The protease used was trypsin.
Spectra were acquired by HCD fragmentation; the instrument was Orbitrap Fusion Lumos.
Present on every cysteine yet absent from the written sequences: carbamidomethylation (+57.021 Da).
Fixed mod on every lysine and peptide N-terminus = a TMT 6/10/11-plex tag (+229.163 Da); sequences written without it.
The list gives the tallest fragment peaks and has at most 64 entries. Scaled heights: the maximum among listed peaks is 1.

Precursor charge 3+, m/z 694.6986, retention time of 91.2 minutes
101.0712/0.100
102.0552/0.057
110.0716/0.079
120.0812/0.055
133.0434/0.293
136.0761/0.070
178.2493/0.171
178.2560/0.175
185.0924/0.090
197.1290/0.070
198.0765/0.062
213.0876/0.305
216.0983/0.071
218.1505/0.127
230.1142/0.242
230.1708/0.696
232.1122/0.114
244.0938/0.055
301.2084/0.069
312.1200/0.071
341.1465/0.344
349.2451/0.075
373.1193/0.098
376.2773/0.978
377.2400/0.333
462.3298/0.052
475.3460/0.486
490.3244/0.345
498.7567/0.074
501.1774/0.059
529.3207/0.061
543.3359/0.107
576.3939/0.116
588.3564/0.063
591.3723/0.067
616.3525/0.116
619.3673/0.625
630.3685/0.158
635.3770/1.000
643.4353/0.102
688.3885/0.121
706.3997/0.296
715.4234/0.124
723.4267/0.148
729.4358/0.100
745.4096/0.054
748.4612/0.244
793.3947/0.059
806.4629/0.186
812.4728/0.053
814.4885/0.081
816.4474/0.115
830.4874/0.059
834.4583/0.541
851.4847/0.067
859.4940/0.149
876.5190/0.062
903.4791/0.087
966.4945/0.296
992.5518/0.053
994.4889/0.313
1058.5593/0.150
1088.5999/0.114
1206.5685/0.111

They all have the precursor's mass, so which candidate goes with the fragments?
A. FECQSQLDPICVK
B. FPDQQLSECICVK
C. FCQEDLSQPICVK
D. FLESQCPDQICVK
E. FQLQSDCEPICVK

Chosen: D (FLESQCPDQICVK).

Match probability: 99%
Interpreted peaks: {"101.07": "immonium Q", "102.06": "immonium E", "120.08": "immonium F", "133.04": "immonium C(cam)", "185.09": "int(PD-CO)", "213.09": "int(PD)", "216.10": "int(SQ)", "230.17": "intact tag", "244.09": "int(DQ)", "341.15": "int(PDQ)", "349.25": "a1", "373.12": "int(CPD)", "376.28": "y1", "377.24": "b1", "462.33": "a2", "475.35": "y2", "490.32": "b2", "501.18": "int(QCPD)", "591.37": "a3", "619.37": "b3", "635.38": "y3", "688.39": "b4-H2O", "706.40": "b4", "748.46": "y4", "806.46": "a5", "816.45": "b5-H2O", "834.46": "b5", "859.49": "y5-NH3", "876.52": "y5", "966.49": "a6", "994.49": "b6", "1088.60": "y7", "1206.57": "b8"}